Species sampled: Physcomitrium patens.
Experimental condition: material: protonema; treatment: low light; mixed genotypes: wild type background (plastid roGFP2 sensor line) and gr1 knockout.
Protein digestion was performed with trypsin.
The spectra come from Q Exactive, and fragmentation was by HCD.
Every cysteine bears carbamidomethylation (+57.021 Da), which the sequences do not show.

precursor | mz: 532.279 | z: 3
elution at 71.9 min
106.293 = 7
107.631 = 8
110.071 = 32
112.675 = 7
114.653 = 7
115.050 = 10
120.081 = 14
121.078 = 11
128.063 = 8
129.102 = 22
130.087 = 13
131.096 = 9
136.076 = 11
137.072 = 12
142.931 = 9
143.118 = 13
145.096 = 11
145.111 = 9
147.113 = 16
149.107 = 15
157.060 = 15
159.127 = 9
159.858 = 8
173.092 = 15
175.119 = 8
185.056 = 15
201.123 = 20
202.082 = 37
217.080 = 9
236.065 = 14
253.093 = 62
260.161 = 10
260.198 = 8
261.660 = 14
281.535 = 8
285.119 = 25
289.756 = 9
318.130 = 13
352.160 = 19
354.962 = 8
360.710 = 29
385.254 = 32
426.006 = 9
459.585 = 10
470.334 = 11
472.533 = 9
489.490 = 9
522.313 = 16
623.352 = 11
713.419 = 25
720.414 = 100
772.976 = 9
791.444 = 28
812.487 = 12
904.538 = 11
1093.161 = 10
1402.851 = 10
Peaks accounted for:
m/z 175.119: y1 +R
m/z 385.254: y3 +PI
m/z 522.313: y4 +H
m/z 261.660: y4++
m/z 720.414: y6 +PT
m/z 360.710: y6++
m/z 791.444: y7 +A
m/z 904.538: y8 +L
m/z 202.082: b2 +SN
m/z 185.056: b2-NH3
m/z 285.119: b3-H2O
m/z 318.130: internal-TTD
m/z 110.071: Imm-H
Suggested sequence: SNTATTDLAPTHPIR
Chance of being right: 0.99
Competing matches: none close
Modifications: none; Calculated monoisotopic mass: 1593.8111 Da; Bond coverage: 7 of 14; Termini: one end was not made by the enzyme; Residues whose order the peaks leave open: S1-N2, T3-D7, P10-T11, P13-I14